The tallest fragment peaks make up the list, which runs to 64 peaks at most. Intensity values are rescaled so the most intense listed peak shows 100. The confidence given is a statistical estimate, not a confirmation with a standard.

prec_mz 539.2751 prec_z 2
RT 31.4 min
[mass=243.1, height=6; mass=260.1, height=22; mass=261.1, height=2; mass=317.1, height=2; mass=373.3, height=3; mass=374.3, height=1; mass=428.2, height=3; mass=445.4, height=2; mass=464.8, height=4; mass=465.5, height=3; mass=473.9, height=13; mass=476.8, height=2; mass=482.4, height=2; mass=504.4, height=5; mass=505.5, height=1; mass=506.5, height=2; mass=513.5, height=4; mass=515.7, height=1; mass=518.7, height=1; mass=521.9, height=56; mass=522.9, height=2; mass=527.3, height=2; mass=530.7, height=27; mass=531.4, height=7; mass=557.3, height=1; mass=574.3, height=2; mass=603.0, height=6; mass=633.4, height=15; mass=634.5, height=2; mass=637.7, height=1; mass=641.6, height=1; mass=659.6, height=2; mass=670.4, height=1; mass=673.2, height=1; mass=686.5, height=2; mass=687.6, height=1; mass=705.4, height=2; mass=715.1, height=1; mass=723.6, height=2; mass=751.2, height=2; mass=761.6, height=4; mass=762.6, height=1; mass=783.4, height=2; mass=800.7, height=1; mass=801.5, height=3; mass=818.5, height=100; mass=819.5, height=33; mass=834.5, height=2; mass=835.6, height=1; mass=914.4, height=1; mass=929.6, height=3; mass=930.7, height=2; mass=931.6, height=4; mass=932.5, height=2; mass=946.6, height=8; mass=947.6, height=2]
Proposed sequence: MQGQEMILK (very high, 99%)
Modifications: none
Share of listed intensity explained: 65%
Backbone bonds with an ion: 7 of 8
Precursor neutral mass: 1076.536 Da
Interpreted peaks:
260.1,b2
373.3,y3
428.2,b4-NH3
445.4,b4
473.9,y8^2+
504.4,y4
505.5,y4 iso1
530.7,p-H2O^2+
633.4,y5
634.5,y5 iso1
761.6,y6
762.6,y6 iso1
818.5,y7
819.5,y7 iso1
929.6,y8-NH3
930.7,y8-NH3 iso1
931.6,b8
932.5,b8 iso1
946.6,y8
947.6,y8 iso1

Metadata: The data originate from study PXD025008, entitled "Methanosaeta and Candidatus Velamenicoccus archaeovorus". Conditions of this sample: run type: fraction series; organism: Methanosaeta and Candidatus Velamenicoccus archaeovorus (enrichment culture); material: cells; medium: methanogenic medium with limonene as carbon source; fraction: gel slice 10. For digestion, trypsin was used. Acquired on LTQ Orbitrap Velos with CID. The fragment scans are low resolution (about ±0.5 m/z).